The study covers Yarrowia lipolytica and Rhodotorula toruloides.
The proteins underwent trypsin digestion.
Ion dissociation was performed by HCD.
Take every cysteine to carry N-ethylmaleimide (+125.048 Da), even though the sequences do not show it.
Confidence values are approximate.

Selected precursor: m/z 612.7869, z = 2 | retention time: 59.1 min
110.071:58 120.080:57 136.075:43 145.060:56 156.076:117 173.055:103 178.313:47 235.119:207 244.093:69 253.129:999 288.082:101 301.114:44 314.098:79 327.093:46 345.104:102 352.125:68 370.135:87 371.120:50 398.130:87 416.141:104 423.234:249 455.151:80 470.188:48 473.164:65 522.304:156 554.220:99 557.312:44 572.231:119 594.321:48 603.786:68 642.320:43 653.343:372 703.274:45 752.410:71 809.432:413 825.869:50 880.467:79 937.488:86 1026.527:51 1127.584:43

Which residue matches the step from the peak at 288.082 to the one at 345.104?
They sit 57.022 apart, and that matches glycine (G) (residue mass 57.021).

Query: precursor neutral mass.
Multiplying (m/z − 1.00728) by 2 gives a neutral mass of 1223.559 Da.

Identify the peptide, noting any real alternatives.
DGDGAGVMVGLPH
Posterior probability: 99%

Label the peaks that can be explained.
253.129 y2
809.432 y8
653.343 y6
423.234 y4
235.119 y2-H2O
522.304 y5
572.231 b7
156.076 y1
416.141 b5
173.055 b2
345.104 b4
288.082 b3
554.220 b7-H2O
398.130 b5-H2O
937.488 y10
455.151 b6-H2O
880.467 y9
752.410 y7
244.093 internal DGA
603.786 precursor-H2O^2+
473.164 b6
110.071 imm H
145.060 a2
327.093 b4-H2O
703.274 b8
301.114 internal GDGA

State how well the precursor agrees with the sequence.
That is an error of -1.0 ppm, since the calculated m/z is 612.7875.

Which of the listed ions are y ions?
y1, y2, y4, y5, y6, y7, y8, y9 and y10.

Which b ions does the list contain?
b2, b3, b4, b5, b6, b7 and b8.